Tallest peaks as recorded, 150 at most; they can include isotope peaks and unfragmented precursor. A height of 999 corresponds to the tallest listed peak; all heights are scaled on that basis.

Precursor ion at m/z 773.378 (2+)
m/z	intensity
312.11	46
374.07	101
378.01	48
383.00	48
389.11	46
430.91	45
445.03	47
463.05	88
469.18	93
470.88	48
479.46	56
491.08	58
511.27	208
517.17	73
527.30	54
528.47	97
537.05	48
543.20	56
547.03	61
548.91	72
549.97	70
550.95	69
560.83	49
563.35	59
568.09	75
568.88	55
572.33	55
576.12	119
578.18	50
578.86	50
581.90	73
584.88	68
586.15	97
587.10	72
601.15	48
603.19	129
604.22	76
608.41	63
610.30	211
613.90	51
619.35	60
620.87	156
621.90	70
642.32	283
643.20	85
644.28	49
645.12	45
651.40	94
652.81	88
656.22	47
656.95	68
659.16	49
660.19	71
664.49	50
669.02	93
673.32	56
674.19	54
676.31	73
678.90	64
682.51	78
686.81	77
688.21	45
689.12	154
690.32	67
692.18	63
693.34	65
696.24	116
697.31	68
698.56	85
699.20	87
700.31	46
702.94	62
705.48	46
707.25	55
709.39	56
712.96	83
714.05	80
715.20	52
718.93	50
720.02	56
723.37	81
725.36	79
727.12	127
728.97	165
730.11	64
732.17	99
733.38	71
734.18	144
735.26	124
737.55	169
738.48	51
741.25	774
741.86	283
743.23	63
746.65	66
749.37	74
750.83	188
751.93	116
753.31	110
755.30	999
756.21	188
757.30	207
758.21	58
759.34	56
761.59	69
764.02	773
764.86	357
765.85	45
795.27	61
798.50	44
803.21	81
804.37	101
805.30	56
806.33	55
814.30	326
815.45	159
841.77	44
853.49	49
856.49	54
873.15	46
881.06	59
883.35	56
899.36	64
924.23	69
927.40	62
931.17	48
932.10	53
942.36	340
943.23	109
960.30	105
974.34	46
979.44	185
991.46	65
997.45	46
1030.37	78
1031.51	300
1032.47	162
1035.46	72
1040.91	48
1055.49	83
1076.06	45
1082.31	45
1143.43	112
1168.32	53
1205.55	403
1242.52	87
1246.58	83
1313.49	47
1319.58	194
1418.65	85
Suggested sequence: M[Oxidation]DDLLQGFVAQHR 0.99
Calculated monoisotopic mass: 1544.7406 Da; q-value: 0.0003; Species: Escherichia coli; Order not shown by the fragments: M1-D2, A10-Q11, H12-R13
Fragment ions: 312.11 y2 +HR | 511.27 y4 +AQ | 610.30 y5 +V | 757.30 y6 +F | 814.30 y7 +G | 942.36 y8 +Q | 1055.49 y9 +L | 528.47 y9 2+ | 642.32 y11 2+ +DL | 378.01 b3 +M[Oxidation]DD | 491.08 b4 +L | 732.17 b6 +LQ | 1035.46 b9 +GFV | 586.15 b5-H2O | 463.05 a4 | 576.12 a5 | 764.02 prec-H2O 2+ | 758.21 y6 iso1 | 815.45 y7 iso1 | 943.23 y8 iso1

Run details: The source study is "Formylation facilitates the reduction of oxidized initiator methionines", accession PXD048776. The biological material was derived from Escherichia coli. Conditions of this sample: method: C18 nanoLC, Orbitrap Fusion Lumos, positive mode, DDA CID. Enzymatic digestion was performed using trypsin. Fragmentation technique: CID. Fragment tolerance: 0.5 m/z.